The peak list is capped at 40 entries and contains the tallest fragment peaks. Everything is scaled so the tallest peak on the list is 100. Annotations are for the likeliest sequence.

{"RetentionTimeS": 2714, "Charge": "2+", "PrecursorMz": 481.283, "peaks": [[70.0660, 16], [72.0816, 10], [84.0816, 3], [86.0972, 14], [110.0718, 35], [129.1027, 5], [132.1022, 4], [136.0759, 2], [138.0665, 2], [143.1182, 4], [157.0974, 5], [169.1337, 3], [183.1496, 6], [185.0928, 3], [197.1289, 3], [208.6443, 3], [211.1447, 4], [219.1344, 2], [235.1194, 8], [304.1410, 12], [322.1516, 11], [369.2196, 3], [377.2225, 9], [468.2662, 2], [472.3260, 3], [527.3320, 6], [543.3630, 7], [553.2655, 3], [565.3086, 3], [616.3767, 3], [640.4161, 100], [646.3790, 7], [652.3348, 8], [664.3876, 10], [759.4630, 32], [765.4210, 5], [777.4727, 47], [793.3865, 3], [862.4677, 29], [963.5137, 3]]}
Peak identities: y1 +L 132.1022; y4 +IAR 472.3260; y5 +A 543.3630; y6 +P 640.4161; y7 +H 777.4727; b2 +SP 185.0928; b3 +H 322.1516; b3-H2O 304.1410; a2 157.0974; internal PH 235.1194; immonium P 70.0660; immonium L/I 86.0972; immonium H 110.0718
Sequence: SPHPAIARL
ID confidence: 0.99
Modifications: none
Formula: C43H72N14O11

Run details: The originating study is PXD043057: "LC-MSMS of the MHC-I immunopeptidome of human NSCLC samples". Sampled organism(s): Homo sapiens. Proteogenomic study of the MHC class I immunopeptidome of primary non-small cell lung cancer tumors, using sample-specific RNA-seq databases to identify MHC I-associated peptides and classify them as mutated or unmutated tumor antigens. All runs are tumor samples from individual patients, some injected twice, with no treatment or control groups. No protease digestion was performed before the peptides were measured. Acquisition was done on orbitrap.